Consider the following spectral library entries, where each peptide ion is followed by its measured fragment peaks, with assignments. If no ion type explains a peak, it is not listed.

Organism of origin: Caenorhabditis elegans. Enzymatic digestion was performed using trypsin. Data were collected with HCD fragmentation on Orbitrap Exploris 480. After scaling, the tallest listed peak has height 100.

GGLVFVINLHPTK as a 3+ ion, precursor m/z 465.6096
120.080	91	F immonium
147.113	9	y1
185.164	42	internal LV-28
200.138	18	a3
213.158	9	internal LV
219.148	100	internal VF-28
228.133	77	b3
247.144	60	internal VF
299.206	18	a4
327.202	18	b4
345.210	42	y3
365.189	19	internal NLH
411.744	10	y7^2
461.278	24	y8^2
478.272	16	internal INLH
482.263	9	y4
709.396	47	y6
805.444	11	y7-17
822.478	69	y7
921.542	20	y8
Certainty: 99%

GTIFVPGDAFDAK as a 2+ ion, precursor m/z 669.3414
120.080	11	F immonium
129.102	3	y1-18
130.086	2	y1-17
141.065	2	b2-18
147.113	3	y1
159.077	2	b2
200.139	2	y2-18
218.149	6	y2
219.149	6	internal FV-28
233.165	5	internal IF-28
247.144	4	internal FV
254.149	31	b3-18
261.157	9	internal IF
270.109	5	internal PGD
272.159	15	b3
333.177	4	y3
341.146	4	internal PGDA
391.233	7	a4
401.219	3	b4-18
410.694	9	y8^2
419.228	11	b4
460.224	3	y9^2
480.245	4	y4
488.214	4	internal PGDAF
490.304	4	a5
500.287	6	b5-18
518.300	2	b5
551.277	8	y5
603.236	14	internal PGDAFD
723.334	5	y7
802.380	4	y8-18
820.380	100	y8
919.445	15	y9
1066.517	11	y10
Certainty: 99%

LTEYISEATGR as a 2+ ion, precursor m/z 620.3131
136.075	17	Y immonium
175.118	73	y1
187.143	54	a2
197.128	66	b2-18
203.101	10	internal TE-28
213.086	10	internal TE-18
215.138	41	b2
231.095	16	internal TE
232.139	8	y2
293.112	14	internal EY
326.169	54	b3-18
333.185	10	y3
344.180	25	b3
376.151	8	internal TEY-18
394.158	20	internal TEY
404.223	28	y4
479.247	17	a4
489.234	9	b4-18
507.239	16	b4
533.263	23	y5
733.380	100	y7
896.443	99	y8
1007.466	7	y9-18
1025.484	85	y9
1126.532	27	y10
Certainty: 99%

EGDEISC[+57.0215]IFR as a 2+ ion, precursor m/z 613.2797
120.080	17	F immonium
175.118	15	y1
201.123	13	internal IS
245.076	17	internal DE
284.086	22	b3-18
322.187	10	y2
413.129	14	b4-18
431.138	7	b4
595.303	12	y4
682.332	100	y5
795.411	30	y6
924.459	10	y7
1039.473	7	y8
Certainty: 99%

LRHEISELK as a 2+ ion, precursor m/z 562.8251
129.102	51	y1-18
130.086	31	y1-17
147.112	68	y1
217.082	4	internal SE
242.185	8	y2-18
253.167	10	b2-17
260.195	50	y2
270.191	6	b2
359.705	4	y6^2
368.710	9	b6^2
389.237	5	y3
407.250	6	b3
424.223	16	b7-18^2
433.229	29	b7^2
476.269	14	y4
489.770	4	b8^2
490.270	4	b8^2 iso1
536.290	15	b4
553.810	6	precursor-18^2
554.311	14	precursor-17^2
649.376	12	b5
718.398	6	y6
736.399	8	b6
837.451	20	y7-18
855.452	10	y7
865.448	100	b7
978.538	31	b8
Certainty: 99%